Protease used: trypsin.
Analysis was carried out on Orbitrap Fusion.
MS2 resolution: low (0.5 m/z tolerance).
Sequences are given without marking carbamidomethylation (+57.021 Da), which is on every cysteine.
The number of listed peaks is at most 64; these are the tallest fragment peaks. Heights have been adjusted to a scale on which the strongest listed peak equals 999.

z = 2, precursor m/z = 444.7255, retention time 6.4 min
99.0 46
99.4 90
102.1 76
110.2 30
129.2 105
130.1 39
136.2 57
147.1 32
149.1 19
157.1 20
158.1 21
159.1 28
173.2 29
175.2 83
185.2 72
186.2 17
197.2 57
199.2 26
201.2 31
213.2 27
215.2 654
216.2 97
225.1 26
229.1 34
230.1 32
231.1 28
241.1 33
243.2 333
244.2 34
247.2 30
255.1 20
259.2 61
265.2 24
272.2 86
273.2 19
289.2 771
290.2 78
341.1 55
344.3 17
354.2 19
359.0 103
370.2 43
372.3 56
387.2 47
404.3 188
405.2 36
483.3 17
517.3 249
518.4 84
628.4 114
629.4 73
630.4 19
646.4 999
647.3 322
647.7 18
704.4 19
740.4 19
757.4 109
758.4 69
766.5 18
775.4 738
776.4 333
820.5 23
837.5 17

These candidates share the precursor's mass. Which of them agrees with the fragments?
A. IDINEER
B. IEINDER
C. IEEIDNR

Result: C, IEEIDNR.

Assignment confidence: near certain, 99%
Peak assignments:
* 175.2 = y1
* 289.2 = y2
* 404.3 = y3
* 517.3 = y4
* 259.2 = y4^2
* 646.4 = y5
* 775.4 = y6
* 243.2 = b2
* 372.3 = b3
* 157.1 = y1-H2O
* 158.1 = y1-NH3
* 272.2 = y2-NH3
* 387.2 = y3-NH3
* 628.4 = y5-H2O
* 757.4 = y6-H2O
* 225.1 = b2-H2O
* 354.2 = b3-H2O
* 215.2 = a2
* 344.3 = a3
* 405.2 = y3 13C
* 518.4 = y4 13C
* 647.3 = y5 13C
* 776.4 = y6 13C